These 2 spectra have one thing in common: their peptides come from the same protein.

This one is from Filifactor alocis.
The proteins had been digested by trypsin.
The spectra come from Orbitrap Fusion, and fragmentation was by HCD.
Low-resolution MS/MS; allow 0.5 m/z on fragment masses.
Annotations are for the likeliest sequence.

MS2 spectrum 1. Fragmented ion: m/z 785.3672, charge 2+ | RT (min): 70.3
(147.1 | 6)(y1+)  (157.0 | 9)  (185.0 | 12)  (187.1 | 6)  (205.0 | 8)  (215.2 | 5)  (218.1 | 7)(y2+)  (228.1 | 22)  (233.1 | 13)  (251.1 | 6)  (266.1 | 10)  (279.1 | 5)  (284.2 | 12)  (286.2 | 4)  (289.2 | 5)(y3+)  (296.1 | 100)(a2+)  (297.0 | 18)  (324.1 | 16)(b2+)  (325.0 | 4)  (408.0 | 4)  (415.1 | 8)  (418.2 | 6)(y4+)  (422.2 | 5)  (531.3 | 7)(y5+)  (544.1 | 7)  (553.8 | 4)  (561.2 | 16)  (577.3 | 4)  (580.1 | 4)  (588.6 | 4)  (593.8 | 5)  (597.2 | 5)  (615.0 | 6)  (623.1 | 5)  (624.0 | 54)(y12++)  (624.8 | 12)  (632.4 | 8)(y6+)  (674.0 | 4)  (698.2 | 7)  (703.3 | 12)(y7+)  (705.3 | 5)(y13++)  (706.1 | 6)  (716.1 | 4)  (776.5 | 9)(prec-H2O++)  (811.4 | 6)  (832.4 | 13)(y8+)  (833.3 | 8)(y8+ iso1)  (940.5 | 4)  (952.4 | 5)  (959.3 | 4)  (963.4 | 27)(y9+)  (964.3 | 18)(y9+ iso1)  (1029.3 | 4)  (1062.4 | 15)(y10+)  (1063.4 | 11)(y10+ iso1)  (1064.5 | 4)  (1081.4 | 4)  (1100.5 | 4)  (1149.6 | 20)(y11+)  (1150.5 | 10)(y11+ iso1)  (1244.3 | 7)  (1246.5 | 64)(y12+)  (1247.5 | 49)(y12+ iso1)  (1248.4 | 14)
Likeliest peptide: C(+57.02)YPSVMEATIEAAK [99%]

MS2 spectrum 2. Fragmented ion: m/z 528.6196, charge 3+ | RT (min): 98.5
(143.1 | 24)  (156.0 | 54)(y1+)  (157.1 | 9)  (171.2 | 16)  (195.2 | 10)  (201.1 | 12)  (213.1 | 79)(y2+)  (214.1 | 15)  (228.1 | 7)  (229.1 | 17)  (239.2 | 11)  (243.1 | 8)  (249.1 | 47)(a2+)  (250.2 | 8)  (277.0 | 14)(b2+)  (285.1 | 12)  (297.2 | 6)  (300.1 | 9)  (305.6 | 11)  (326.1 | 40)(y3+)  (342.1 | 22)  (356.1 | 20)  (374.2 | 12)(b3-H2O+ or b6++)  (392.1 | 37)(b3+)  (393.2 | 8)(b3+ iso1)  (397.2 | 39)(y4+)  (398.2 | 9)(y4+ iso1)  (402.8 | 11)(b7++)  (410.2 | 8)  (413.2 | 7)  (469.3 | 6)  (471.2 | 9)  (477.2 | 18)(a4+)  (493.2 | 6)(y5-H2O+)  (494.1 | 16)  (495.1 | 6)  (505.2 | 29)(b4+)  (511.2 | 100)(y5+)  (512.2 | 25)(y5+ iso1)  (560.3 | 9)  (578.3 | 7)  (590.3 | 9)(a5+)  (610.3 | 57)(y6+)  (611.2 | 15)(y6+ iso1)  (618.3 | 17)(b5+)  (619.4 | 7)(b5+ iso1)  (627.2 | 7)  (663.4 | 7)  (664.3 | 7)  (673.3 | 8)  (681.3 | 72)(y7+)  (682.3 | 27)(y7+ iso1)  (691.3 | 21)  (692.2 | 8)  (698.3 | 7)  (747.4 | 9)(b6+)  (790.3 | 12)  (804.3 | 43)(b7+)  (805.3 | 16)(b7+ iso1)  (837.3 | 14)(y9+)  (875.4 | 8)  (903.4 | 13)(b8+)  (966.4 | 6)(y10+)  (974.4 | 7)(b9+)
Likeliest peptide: YIDLLEGVAVNALGH [99%]

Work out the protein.
Acetylornithine aminotransferase (argD, D6GTY0).

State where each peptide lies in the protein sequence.
YIDLLEGVAVNALGH (46-60), CYPSVMEATIEAAK (61-74).

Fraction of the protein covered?
7%, that is 29 of 404 residues.